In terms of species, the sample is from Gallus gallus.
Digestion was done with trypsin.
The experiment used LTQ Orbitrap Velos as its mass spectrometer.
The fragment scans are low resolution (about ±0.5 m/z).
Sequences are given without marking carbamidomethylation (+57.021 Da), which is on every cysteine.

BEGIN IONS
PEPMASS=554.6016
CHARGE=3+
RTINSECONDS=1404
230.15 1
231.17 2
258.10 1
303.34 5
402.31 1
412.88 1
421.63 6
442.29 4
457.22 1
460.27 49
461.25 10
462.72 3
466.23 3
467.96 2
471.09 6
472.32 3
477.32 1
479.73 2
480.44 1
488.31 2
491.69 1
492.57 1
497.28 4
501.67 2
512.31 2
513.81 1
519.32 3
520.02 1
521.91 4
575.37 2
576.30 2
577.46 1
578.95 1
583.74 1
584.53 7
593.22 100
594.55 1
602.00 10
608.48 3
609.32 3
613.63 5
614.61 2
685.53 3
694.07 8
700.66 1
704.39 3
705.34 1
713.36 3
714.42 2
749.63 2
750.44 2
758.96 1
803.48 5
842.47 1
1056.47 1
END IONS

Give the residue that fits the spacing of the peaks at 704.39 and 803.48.
Measured gap 99.09 versus residue mass 99.07: a match to valine (V).

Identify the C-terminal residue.
Residue: lysine (K).

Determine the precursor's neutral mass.
1660.783 Da, obtained as 3 × (m/z − 1.00728).

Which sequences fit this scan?
1) QFGNFHKVEDPSEK (confidence 0.99)

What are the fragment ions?
460.27 [y4], 575.37 [y5], 704.39 [y6], 803.48 [y7], 466.23 [y8²⁺], 608.48 [y10²⁺], 602.00 [b10²⁺], 442.29 [y4-H2O], 713.36 [b6-H2O], 593.22 [b10-H2O²⁺ or b10-NH3²⁺], 694.07 [y12²⁺ or b12²⁺], 461.25 [y4 M+1], 705.34 [y6 M+1]

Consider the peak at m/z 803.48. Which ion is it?
m/z: 803.48 | Ion: y7 | Description: the last 7 residues (VEDPSEK), charge 1+

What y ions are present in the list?
y4, y5, y6, y7, y8 and y10.

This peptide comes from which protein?
Mucin-5B (MUC5B, Q98UI9), residues 188 to 201; it is shared, with other genes numbering 1.

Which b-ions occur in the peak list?
b10.